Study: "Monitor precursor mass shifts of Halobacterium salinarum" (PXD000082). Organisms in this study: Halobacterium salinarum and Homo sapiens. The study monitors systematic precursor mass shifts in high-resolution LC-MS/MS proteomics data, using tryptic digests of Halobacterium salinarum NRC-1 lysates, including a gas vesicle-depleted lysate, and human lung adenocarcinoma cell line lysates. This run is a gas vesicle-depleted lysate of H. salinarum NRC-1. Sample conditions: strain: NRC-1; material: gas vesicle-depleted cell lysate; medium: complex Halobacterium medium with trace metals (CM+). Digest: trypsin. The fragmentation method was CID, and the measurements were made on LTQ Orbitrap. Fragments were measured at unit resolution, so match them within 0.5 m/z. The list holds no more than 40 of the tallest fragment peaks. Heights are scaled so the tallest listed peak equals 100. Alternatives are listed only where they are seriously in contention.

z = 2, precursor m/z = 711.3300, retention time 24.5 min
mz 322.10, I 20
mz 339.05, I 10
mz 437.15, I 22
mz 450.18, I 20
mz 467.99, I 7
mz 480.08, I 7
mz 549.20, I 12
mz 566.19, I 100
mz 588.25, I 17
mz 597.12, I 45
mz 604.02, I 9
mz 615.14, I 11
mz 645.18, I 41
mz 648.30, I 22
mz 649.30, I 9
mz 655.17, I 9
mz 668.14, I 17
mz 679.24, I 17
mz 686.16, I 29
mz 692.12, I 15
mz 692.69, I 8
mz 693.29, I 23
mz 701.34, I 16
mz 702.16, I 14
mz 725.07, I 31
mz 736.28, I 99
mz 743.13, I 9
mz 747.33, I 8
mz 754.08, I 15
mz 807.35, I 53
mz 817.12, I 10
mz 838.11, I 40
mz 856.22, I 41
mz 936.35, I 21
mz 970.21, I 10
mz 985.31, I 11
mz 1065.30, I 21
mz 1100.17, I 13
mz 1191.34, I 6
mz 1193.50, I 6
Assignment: EVQEEAGIEDFR
Certainty: 99%
Modified residues: none; Error: -1.1 ppm; Intensity explained: 64%; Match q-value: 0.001; Source protein: Bis(5'-nucleosyl)-tetraphosphatase [asymmetrical] (apa, Q9HS29); Taxon: Halobacterium salinarum; Order not fixed by the main ion series: E1-V2, F11-R12
Fragment annotation: y2 322.10, b3-H2O 339.05, y3 437.15, b4-H2O 467.99, y4-NH3 549.20, y4 566.19, y10-H2O 2+ 588.25, y10 2+ or b5-H2O 597.12, b5 615.14, b6-H2O 668.14, y5 679.24, b6 686.16, y6 736.28, b7 743.13, y7 807.35, b8 856.22, y8 936.35, b9 985.31, y9 1065.30, y10 1193.50